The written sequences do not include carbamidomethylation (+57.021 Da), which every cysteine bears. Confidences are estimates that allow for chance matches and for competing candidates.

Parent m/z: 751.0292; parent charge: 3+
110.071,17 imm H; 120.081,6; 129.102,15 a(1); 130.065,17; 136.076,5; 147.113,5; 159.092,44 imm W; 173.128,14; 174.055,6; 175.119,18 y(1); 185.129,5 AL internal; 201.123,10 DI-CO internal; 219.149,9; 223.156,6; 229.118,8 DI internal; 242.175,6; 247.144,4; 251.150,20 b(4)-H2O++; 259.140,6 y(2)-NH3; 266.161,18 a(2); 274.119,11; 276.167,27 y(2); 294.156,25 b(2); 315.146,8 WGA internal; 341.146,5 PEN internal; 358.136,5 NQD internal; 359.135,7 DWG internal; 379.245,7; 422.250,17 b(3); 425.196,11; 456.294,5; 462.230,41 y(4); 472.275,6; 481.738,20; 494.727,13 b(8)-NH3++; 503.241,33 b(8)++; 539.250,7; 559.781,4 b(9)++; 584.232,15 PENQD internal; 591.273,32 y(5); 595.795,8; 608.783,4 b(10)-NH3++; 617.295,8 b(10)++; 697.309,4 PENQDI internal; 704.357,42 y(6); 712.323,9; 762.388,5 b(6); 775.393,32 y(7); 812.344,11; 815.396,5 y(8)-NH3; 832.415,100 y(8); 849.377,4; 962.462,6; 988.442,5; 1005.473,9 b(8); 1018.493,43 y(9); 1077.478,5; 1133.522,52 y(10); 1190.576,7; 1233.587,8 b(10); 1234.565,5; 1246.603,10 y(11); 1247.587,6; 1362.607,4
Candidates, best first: {"[+43.0058]-LHKPENQDIDWGALEGETR": "99%"}
Theoretical neutral mass: 2250.0665 Da
Mass error: -0.3 ppm
Matched intensity: 77%
Protein match: Plastin-2 (LCP1, P13796)
Residues: 377-395
Species: Homo sapiens
Observed mass: 2250.066 Da

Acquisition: The sample was prepared from Homo sapiens. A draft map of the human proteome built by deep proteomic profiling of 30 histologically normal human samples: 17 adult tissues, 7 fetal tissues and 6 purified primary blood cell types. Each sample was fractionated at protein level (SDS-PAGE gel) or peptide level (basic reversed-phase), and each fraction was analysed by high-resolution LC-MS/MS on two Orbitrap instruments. Sample details: clinical group: histologically normal; time: adult; material: B cells; extract: basic reversed-phase peptide fractionation; method: basic reversed-phase fractionation, LTQ Orbitrap Elite; fraction: 04. Fragmentation mode: HCD.